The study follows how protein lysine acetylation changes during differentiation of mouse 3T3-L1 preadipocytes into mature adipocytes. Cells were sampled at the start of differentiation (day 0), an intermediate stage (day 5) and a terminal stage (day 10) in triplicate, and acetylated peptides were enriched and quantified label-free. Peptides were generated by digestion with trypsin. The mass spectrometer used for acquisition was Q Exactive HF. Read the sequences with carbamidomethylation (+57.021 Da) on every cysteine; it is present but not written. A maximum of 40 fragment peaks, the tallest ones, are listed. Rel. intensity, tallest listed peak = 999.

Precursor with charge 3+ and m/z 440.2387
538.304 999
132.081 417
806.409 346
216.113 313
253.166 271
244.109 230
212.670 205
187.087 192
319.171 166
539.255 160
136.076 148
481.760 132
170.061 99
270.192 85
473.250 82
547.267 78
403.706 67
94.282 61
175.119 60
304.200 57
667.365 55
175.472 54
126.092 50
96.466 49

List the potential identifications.
GWIRPGLGYGSR
Match confidence: almost certain
Lower-ranked matches: none in contention

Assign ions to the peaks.
* 175.12 = y1
* 319.17 = y3
* 539.26 = y5
* 806.41 = y8
* 403.71 = y8^2
* 481.76 = y9^2
* 538.30 = y10^2
* 244.11 = b2
* 667.37 = b6
* 473.25 = y9-17^2
* 216.11 = a2
* 270.19 = internal-IR
* 136.08 = imm(Y)

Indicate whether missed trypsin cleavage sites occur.
Zero.

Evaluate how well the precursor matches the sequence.
The calculated m/z equals 440.2387; accordingly, the error equals +0.1 ppm.